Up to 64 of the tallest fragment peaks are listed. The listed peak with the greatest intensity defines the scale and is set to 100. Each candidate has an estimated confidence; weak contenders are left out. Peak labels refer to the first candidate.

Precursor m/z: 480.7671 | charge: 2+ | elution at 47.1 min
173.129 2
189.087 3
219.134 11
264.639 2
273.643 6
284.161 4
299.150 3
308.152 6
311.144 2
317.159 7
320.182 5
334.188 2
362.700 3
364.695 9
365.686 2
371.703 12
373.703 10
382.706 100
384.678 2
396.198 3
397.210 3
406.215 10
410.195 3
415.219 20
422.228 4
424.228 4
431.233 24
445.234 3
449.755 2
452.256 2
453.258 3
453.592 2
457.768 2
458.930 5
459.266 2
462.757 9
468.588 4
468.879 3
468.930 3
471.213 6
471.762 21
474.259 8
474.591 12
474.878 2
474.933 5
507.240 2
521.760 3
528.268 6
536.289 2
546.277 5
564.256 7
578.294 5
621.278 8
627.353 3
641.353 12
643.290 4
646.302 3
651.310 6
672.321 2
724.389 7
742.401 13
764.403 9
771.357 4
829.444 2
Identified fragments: int TS 189.09, y2 219.13, b5(2+) 264.64, y3 320.18, b3 334.19, b7-H2O(2+) 362.70, b7(2+) 371.70, y7-H2O(2+) 373.70, y7(2+) 382.71, b8-H2O(2+) 406.22, b8(2+) 415.22, y8-H2O(2+) 422.23, y8(2+) 431.23, int HGHI 445.23, precursor-H2O(2+) 471.76, b5 528.27, y6 627.35, b6 641.35, b7-H2O 724.39, b7 742.40, y7 764.40
Likeliest peptide: VPHGHITSL
Est. probability: 99%
Monoisotopic mass: 959.5189 Da
Error: +0.8 ppm
Matched intensity: 61%
Precursor neutral mass: 959.520 Da
Residues whose order the peaks leave open: G4-H5

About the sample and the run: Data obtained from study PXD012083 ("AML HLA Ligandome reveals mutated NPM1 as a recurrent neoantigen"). The specimen is from Homo sapiens. The sample: material: peripheral blood mononuclear cells; clinical group: acute myeloid leukemia; extract: HLA-bound peptides (immunoprecipitation). The experiment did not involve protease digestion of the sample. The peptide ions were fragmented by CID.